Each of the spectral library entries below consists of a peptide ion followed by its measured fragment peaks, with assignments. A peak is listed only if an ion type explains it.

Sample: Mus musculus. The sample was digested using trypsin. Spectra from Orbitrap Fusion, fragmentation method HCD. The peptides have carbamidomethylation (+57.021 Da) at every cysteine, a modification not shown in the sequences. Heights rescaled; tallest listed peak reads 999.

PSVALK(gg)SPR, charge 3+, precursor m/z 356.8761
(112.087, 30) (immonium R-NH3)
(136.589, 28) (y2++)
(143.118, 36) (VA-CO internal)
(157.097, 223) (a2)
(157.133, 67) (AL-CO internal)
(158.091, 61) (y1-NH3)
(159.113, 322) (SV-CO internal)
(167.081, 187) (b2-H2O)
(171.114, 52) (VA internal)
(175.119, 556) (y1)
(185.092, 379) (b2)
(185.128, 34) (AL internal)
(187.108, 188) (SV internal)
(240.134, 29) (SVA-H2O internal)
(254.160, 31) (y2-H2O)
(255.145, 205) (y2-NH3)
(258.144, 163) (SVA internal)
(266.150, 274) (b3-H2O)
(272.171, 531) (y2)
(284.160, 392) (b3)
(327.202, 150) (a4)
(337.187, 68) (b4-H2O)
(341.195, 54) (y3-H2O)
(342.175, 55) (y3-NH3)
(347.203, 68) (b6-NH3++)
(355.197, 531) (b4)
(359.203, 999) (y3)
(427.265, 29) (ALK(gg) internal)
(440.286, 102) (a5)
(450.269, 50) (b5-H2O)
(468.282, 99) (b5)
(601.340, 178) (y4)
(714.427, 52) (y5)
(785.459, 128) (y6)
ID confidence: 99%